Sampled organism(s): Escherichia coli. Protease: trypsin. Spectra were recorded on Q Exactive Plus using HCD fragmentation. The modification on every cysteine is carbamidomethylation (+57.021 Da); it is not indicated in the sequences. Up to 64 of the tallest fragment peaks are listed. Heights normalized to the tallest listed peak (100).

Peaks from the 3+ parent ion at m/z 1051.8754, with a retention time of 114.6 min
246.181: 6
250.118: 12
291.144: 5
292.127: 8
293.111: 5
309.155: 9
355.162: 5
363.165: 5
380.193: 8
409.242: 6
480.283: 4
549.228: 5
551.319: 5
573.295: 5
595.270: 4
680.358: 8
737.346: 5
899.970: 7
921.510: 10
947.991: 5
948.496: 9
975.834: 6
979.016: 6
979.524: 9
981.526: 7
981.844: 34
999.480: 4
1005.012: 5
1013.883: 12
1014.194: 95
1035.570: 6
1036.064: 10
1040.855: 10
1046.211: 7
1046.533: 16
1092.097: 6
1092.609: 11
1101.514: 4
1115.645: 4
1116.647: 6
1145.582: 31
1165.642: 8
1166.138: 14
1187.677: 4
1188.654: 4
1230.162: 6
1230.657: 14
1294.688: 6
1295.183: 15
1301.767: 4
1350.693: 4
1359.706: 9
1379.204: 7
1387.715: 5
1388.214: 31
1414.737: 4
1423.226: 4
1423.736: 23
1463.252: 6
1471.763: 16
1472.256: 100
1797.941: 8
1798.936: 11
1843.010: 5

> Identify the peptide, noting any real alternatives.
#1 NPPAGEEEFLLDLLTNRVPPGVDEAAYVK [very strong, 99%]

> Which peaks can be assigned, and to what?
y2 +VK (246.181), y3 +Y (409.242), y4 +A (480.283), y5 +A (551.319), y6 +E (680.358), y11 (1145.582), y11 2+ (573.295), y17 2+ (921.510), y18 2+ +D (979.016), y19 2+ +L (1035.570), y20 2+ +L (1092.097), y21 2+ +F (1165.642), y22 2+ +E (1230.162), y23 2+ +E (1294.688), y25 2+ +GE (1387.715), y26 2+ +A (1423.226), y27 2+ +P (1471.763), b3 +NPP (309.155), b4 +A (380.193), b18 2+ (1005.012), y24-NH3 2+ (1350.693), y25-NH3 2+ (1379.204), y26-NH3 2+ (1414.737), y27-NH3 2+ (1463.252), b3-H2O (291.144), b3-NH3 (292.127), b4-NH3 (363.165), b6-NH3 (549.228), p-NH3 3+ (1046.211), internal PAGE (355.162), internal PPGVDE (595.270), y18 2+ isotope (979.524), y19 2+ isotope (1036.064), y21 2+ isotope (1166.138), y22 2+ isotope (1230.657), y23 2+ isotope (1295.183)

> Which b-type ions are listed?
b3, b4 and b18.

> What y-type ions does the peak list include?
y2, y3, y4, y5, y6, y11, y17, y18, y19, y20, y21, y22, y23, y25, y26 and y27.

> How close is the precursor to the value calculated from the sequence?
m/z calculated: 1051.8749. Resulting error: +0.4 ppm.

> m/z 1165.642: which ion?
Peak at m/z 1165.642, assigned y21 2+: the last 21 residues (FLLDLLTNRVPPGVDEAAYVK), charge 2+.